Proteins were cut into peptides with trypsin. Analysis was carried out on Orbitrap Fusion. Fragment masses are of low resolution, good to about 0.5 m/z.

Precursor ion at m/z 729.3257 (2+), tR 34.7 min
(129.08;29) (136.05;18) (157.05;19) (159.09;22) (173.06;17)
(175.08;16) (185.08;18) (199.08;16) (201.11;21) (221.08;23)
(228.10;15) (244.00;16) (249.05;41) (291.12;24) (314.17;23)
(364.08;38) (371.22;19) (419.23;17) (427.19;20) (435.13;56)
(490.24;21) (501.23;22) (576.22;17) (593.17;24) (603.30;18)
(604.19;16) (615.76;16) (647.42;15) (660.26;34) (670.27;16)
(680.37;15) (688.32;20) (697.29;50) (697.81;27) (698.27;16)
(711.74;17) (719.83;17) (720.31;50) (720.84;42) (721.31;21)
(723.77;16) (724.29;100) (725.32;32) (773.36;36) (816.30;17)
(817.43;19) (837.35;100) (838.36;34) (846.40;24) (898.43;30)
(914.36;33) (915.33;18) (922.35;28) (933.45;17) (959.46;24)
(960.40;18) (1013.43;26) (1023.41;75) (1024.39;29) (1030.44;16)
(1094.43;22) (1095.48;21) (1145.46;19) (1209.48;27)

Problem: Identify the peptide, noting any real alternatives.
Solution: {"M[Oxidation]TDAWLSM[Oxidation]AGAGSK": "secure"}

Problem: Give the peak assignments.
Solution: y1-H2O+ (129.08), immonium W (159.09), a2+ (221.08), b2+ (249.05), y3+ (291.12), b3+ (364.08), y5+ (419.23), b4+ (435.13), y6+ (490.24), a5+ (593.17), parent-H2O++ (720.31), y8+ (724.29), y8+ 13C (725.32), y9+ (837.35), y9+ 13C (838.36), y10+ (1023.41), y10+ 13C (1024.39), y11+ (1094.43), y12+ (1209.48)

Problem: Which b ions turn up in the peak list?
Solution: b2, b3 and b4.